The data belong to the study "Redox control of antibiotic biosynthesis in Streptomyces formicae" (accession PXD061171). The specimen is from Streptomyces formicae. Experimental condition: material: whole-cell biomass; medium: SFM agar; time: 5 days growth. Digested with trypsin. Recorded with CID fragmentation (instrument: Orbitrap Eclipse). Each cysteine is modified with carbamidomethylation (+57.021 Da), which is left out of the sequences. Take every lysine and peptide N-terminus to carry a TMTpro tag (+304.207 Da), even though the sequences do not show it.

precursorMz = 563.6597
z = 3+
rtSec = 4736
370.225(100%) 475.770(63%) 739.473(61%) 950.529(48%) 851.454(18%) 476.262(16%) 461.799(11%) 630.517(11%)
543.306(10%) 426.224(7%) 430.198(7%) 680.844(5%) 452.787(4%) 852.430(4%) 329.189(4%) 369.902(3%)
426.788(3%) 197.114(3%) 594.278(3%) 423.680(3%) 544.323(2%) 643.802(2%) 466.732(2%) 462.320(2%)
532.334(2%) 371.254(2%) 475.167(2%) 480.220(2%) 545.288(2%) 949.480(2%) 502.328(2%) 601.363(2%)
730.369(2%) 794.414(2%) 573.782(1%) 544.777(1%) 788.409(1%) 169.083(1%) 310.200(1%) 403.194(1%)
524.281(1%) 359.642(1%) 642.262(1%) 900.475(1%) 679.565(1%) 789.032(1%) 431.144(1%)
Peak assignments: y3 329.189, y5 543.306, y7 739.473, y7++ 370.225, b2 532.334, b4 794.414, b5 851.454, b6 950.529
Candidate: QVFDGVPVITPGR (prob. 99%)
Modifications: only the fixed ones
Chemical formula: C71[13C]7H126N18[15N]2O21
Precursor error: -0.5 ppm
Backbone bonds with an ion: 6 of 12